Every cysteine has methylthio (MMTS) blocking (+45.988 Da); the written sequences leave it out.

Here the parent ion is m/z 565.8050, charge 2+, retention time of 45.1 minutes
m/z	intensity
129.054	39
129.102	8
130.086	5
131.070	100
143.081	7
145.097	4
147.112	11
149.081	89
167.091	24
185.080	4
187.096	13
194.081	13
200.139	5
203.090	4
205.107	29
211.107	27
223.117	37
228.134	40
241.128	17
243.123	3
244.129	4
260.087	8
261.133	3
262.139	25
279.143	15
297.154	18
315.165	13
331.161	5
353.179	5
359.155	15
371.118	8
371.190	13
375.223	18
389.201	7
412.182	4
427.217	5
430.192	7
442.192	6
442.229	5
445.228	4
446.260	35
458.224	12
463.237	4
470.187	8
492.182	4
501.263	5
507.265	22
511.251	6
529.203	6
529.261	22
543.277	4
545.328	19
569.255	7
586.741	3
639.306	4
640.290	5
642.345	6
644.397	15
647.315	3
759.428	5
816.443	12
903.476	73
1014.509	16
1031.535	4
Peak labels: y1-H2O = 129.102 | y1-NH3 = 130.086 | y1 = 147.112 | a2 = 200.139 | b2-NH3 = 211.107 | b2 = 228.134 | y2-H2O = 244.129 | int. SGD = 260.087 | y2 = 262.139 | b3-H2O = 297.154 | b3 = 315.165 | int. SGDV = 359.155 | int. GDVV = 371.190 | y3 = 375.223 | y4 = 446.260 | b5-NH3 = 470.187 | y10-H2O²⁺ = 507.265 | y5 = 545.328 | b6-NH3 = 569.255 | y6 = 644.397 | y7 = 759.428 | y8 = 816.443 | y9 = 903.476 | y10-NH3 = 1014.509 | y10 = 1031.535
Top hit: VQSGDVVAIDK (99%)
PTMs: none | Molecular formula: C48H83N13O18 | Precursor error: -2.2 ppm | Intensity explained: 44% | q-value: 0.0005 | Protein: RuvB-like helicase (AXG93_1617s1250, A0A176W6I0) | Protein's organism: Marchantia polymorpha | Precursor neutral mass: 1129.595 Da

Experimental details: Taxon: Marchantia polymorpha. Digestion: trypsin. Acquired on Orbitrap Exploris 480 with HCD.